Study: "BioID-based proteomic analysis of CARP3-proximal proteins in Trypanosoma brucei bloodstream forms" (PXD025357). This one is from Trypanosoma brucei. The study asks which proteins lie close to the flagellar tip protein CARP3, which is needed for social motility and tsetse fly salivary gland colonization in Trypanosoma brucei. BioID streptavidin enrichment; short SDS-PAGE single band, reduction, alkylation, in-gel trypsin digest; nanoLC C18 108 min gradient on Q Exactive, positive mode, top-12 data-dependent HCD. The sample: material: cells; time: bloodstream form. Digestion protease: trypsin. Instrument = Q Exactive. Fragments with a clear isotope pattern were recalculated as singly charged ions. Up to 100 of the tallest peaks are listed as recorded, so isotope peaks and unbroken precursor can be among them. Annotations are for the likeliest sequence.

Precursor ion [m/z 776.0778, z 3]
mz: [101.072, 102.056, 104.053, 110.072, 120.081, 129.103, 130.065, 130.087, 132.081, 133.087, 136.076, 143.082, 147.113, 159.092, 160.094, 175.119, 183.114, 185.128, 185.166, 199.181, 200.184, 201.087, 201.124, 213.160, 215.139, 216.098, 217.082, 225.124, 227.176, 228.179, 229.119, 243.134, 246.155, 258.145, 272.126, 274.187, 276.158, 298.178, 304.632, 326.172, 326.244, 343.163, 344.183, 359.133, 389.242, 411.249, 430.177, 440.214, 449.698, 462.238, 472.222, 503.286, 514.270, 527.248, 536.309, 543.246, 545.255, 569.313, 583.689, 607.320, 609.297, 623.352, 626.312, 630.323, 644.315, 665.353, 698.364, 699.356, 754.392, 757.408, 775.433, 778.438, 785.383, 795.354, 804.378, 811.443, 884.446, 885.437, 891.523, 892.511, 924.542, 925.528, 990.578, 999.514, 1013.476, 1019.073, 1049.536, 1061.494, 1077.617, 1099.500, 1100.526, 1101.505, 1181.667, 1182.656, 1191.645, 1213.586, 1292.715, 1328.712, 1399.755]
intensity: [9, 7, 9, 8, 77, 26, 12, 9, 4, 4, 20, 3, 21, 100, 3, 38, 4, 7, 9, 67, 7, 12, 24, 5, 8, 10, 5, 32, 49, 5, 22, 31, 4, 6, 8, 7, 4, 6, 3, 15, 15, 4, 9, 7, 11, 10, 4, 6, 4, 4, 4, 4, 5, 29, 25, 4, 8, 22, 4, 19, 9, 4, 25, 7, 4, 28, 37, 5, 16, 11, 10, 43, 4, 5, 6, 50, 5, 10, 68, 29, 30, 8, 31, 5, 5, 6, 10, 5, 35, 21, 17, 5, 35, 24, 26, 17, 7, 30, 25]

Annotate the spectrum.
102.056 -> Imm-E, 110.072 -> Imm-H, 120.081 -> Imm-F, 159.092 -> Imm-W, 160.094 -> Imm-W iso1, 175.119 -> y1, 201.124 -> a2, 229.119 -> b2, 258.145 -> int. GSL, 272.126 -> int. AAE, 274.187 -> y2, 276.158 -> y5-H2O²⁺, 343.163 -> int. AAEA, 359.133 -> int. DWG, 411.249 -> y3, 472.222 -> b4, 543.246 -> b5, 569.313 -> y5, 698.364 -> y6, 811.443 -> y7, 924.542 -> y8, 1181.667 -> y11, 1328.712 -> y12, 1399.755 -> y13

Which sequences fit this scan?
IDWGAAEALAFGSLLLEGTHVR
Conf.: 99%

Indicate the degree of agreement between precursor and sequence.
m/z calculated: 776.0779. Resulting error: -0.1 ppm.

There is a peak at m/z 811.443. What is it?
Ion: y7. m/z: 811.443. Corresponds to the last 7 residues (LEGTHVR), charge 1+.

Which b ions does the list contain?
b2, b4 and b5.